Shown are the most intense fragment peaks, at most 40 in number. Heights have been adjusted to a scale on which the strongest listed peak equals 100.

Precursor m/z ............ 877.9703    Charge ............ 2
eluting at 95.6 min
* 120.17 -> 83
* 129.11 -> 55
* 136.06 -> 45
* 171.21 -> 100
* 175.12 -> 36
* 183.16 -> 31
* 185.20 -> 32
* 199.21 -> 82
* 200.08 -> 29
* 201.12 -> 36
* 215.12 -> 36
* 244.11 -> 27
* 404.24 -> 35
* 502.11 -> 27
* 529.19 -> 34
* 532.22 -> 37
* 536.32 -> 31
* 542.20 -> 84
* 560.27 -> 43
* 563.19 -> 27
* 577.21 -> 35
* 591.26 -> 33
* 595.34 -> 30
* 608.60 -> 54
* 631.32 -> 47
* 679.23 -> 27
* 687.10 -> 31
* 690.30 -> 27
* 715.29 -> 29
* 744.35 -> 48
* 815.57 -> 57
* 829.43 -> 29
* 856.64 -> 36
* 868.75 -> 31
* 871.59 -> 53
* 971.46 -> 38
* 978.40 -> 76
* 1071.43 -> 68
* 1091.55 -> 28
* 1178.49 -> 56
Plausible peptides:
#1 LSDNFSLYALAGVGTVK: 99%
Modifications: none | Chemical formula: C80H127N19O25 | Precursor error: +0.6 ppm | Intensity explained: 39% | Cleavages seen: 9 of 16 | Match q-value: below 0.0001 | Neutral mass: 1753.926 Da | Residues the ladder does not order: L1-S2, D3-F5, G12-V13, G14-K17
Fragment assignments: imm. F 120.17, y1-H2O 129.11, imm. Y 136.06, b2 201.12, y4 404.24, y6 560.27, b5 577.21, y7 631.32, y8 744.35, y9 815.57, p-H2O²⁺ 868.75, y10 978.40, y11 1091.55, y12 1178.49

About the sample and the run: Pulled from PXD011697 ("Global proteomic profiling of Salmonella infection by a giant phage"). Sample organism: Salmonella phage SPN3US. Enzyme used for proteolysis: trypsin. Spectra were acquired on Orbitrap Fusion Lumos. Fragment tolerance: 0.5 m/z.